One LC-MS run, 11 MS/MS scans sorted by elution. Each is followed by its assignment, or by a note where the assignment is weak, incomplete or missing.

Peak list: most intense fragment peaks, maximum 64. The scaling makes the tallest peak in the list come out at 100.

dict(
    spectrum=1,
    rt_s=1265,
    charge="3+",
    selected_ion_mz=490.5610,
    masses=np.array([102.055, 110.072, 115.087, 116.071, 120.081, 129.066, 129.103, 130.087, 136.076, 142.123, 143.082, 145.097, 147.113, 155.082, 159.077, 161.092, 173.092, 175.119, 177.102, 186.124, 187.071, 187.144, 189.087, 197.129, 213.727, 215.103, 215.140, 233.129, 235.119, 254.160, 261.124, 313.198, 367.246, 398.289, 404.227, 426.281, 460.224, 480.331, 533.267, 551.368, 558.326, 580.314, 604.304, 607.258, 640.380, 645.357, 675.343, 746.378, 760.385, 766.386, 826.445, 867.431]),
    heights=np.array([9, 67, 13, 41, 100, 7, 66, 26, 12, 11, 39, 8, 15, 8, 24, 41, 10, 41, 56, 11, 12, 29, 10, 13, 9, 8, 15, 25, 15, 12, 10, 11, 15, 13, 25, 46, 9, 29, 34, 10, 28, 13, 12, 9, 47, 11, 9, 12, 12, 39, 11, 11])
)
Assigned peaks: 175.119 = y1 | 404.227 = y4 | 533.267 = y5 | 604.304 = y6 | 675.343 = y7 | 189.087 = b2 | 161.092 = a2 | 102.055 = imm E | 136.076 = imm Y
Peptide candidates:
- STPYAAGM[+15.9949]AAESAAR, 0.90
Probably co-isolated: RGVLVDADSPQSVK (3+, m/z 490.94): 147.113 = y1 | 313.198 = b3 | 426.281 = b4 | 558.326 = y5 | 640.380 = b6 | 645.357 = y6 | 760.385 = y7 | 826.445 = b8

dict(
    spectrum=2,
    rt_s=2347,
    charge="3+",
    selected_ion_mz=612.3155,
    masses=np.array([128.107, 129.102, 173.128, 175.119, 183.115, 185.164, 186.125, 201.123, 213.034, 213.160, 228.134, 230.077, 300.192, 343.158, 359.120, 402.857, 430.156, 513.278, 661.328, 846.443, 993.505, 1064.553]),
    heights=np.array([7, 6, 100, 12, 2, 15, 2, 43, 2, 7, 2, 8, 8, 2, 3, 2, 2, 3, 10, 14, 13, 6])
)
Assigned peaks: 175.119 = y1 | 661.328 = y5 | 846.443 = y7 | 993.505 = y8 | 1064.553 = y9 | 201.123 = b2 | 300.192 = b3 | 183.115 = b2-18 | 173.128 = a2 | 185.164 = IV-28 internal | 186.125 = GK internal | 213.160 = IV internal | 228.134 = LN internal | 230.077 = ND internal | 343.158 = LND internal | 359.120 = NDE internal | 430.156 = NDEA internal
Peptide candidates:
- SIVLNDEAFGKTQQER, 0.90

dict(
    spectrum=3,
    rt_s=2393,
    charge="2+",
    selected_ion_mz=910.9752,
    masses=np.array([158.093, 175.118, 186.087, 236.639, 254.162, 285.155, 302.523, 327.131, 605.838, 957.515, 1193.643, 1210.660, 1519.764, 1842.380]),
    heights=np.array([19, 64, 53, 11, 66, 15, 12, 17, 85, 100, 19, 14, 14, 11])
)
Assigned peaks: 175.118 = y1 | 957.515 = y9 | 1210.660 = y11 | 605.838 = y11^2+ | 186.087 = b2 | 285.155 = b3 | 1193.643 = y11-17 | 1519.764 = y14-17 | 158.093 = a2 | 254.162 = PR internal | 327.131 = PND internal
Peptide candidates:
- NAVPNDPRPPMVTSGLR, 0.90

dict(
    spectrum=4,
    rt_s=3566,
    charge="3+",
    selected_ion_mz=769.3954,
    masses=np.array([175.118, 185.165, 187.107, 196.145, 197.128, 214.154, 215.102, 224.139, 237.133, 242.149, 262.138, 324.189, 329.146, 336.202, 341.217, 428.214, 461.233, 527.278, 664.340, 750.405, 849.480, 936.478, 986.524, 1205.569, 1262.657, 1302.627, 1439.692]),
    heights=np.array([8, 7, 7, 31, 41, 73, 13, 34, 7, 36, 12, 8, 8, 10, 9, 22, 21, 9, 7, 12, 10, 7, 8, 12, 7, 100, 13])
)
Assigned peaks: 262.138 = y2 | 461.233 = y4 | 936.478 = y8 | 1205.569 = y11 | 1302.627 = y12 | 1439.692 = y13 | 242.149 = b2 | 341.217 = b3 | 224.139 = b2-18 | 324.189 = b3-17 | 750.405 = b8-18 | 849.480 = b9-18 | 214.154 = a2 | 187.107 = VD-28 internal | 215.102 = VD internal | 237.133 = VH internal | 329.146 = VDGG internal | 336.202 = VVH internal | 428.214 = DALQ internal
Peptide candidates:
- QLVDGGVVVHPGPDALQYAQDK, 0.90

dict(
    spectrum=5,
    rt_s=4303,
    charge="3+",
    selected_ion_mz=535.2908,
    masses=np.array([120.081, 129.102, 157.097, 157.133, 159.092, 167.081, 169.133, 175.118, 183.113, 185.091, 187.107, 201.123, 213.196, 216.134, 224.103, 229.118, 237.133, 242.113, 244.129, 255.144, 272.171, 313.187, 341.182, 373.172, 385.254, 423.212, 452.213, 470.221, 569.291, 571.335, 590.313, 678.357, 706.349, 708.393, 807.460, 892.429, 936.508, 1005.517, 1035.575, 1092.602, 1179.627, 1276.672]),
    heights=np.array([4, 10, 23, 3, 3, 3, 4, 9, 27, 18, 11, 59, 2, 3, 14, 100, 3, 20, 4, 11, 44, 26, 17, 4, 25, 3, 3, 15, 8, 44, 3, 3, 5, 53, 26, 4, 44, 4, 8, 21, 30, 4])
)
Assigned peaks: 175.118 = y1 | 272.171 = y2 | 385.254 = y3 | 571.335 = y4 | 708.393 = y5 | 807.460 = y6 | 936.508 = y7 | 1035.575 = y8 | 1092.602 = y9 | 1179.627 = y10 | 590.313 = y10^2+ | 1276.672 = y11 | 229.118 = b2 | 569.291 = b6 | 255.144 = y2-17 | 201.123 = a2 | 129.102 = GV-28 internal | 157.097 = GV internal | 167.081 = PS-18 internal | 185.091 = PS internal | 224.103 = PSG-18 internal | 237.133 = VH internal | 242.113 = PSG internal | 244.129 = SGV internal | 341.182 = VPSG internal | 373.172 = SGVE internal | 423.212 = VHW internal | 470.221 = PSGVE internal | 159.092 = imm W
Peptide candidates:
- IDVPSGVEVHWLPR, 0.99

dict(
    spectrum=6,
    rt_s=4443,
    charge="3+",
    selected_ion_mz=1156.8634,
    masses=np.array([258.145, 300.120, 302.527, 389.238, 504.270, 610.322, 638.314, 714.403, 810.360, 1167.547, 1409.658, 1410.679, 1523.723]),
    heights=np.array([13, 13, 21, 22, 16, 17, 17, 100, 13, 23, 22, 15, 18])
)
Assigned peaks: 389.238 = y3 | 504.270 = y4 | 714.403 = y6 | 1167.547 = y10 | 1409.658 = y12 | 638.314 = b7 | 810.360 = b9 | 258.145 = y2-18 | 300.120 = PSD internal
Peptide candidates:
- APSDGPIGDSSLSVDDGTGSMLNQNDSHPLDLEK, 0.60
- another sequence or form, 0.40

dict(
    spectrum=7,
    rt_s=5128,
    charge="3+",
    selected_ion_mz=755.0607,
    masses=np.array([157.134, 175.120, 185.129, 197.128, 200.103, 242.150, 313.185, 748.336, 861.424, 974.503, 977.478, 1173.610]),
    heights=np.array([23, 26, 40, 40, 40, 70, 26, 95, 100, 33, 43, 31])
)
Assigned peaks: 175.120 = y1 | 748.336 = y6 | 861.424 = y7 | 974.503 = y8 | 1173.610 = y10 | 977.478 = b10 | 157.134 = IA-28 internal | 185.129 = IA internal | 200.103 = AQ internal | 242.150 = QL internal | 313.185 = IAQ internal
Peptide candidates:
- SAPAHLTQNGIAQLLGNWESR, 0.90

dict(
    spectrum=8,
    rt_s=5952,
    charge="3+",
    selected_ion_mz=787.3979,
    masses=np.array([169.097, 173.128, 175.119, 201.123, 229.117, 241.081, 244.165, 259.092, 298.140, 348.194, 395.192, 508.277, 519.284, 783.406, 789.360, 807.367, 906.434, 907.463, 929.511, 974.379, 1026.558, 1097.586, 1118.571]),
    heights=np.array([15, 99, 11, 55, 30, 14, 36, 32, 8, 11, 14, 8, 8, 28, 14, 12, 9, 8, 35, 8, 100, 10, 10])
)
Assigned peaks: 244.165 = y2 | 519.284 = y5 | 929.511 = y9 | 1026.558 = y10 | 1097.586 = y11 | 201.123 = b2 | 348.194 = b3 | 807.367 = b8 | 906.434 = b9 | 789.360 = b8-18 | 173.128 = a2 | 169.097 = AP internal | 229.117 = VE internal | 241.081 = EE-18 internal | 259.092 = EE internal | 298.140 = EAP internal | 395.192 = EAPP internal | 508.277 = PPAEL internal
Peptide candidates:
- TVFMDGGVVVEEAPPAELFGAPK, 0.90

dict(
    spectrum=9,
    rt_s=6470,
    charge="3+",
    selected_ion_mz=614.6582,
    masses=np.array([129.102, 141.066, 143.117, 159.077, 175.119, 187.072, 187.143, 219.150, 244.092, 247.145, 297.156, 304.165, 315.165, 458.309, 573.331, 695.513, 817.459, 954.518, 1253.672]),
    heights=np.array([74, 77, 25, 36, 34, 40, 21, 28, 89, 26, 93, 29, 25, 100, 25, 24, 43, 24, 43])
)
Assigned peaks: 175.119 = y1 | 458.309 = y4 | 573.331 = y5 | 817.459 = y7 | 954.518 = y8 | 1253.672 = y11 | 187.072 = b2 | 244.092 = b3 | 159.077 = a2 | 219.150 = VF-28 internal | 247.145 = VF internal | 304.165 = GVF internal
Peptide candidates:
- ADGVFVGLEHMIDIGIR, 0.99

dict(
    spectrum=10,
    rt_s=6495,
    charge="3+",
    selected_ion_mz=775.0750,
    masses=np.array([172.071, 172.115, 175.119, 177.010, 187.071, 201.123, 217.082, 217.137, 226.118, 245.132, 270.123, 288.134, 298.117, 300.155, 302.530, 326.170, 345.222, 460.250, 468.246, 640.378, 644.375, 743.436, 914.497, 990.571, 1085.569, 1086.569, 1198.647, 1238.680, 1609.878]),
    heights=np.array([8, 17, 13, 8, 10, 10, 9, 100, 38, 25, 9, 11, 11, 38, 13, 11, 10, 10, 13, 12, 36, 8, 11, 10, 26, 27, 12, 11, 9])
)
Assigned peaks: 175.119 = y1 | 345.222 = y3 | 460.250 = y4 | 644.375 = y6 | 743.436 = y7 | 914.497 = y9 | 1085.569 = y11 | 1198.647 = y12 | 298.117 = b2-18 | 288.134 = a2 | 300.155 = LDA internal | 326.170 = PLD internal | 468.246 = PLDAA internal | 1086.569 = y11 M+1
Peptide candidates:
- EWPLDAASVGVLGNGNVALDVAR, 0.90

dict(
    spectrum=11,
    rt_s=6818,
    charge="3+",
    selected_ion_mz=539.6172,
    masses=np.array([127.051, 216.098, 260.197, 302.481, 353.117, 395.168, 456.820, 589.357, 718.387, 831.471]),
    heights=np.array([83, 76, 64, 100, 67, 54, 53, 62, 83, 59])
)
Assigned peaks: 260.197 = y2 | 589.357 = y5 | 718.387 = y6 | 831.471 = y7 | 216.098 = SGA internal
Peptide candidates:
- GDVSGAVEALEESLLK, 0.90

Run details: The sample derives from Microbacterium sp. The sample: strain: HG3. The proteins had been digested by trypsin. Measurements were performed with Q Exactive HF as the instrument.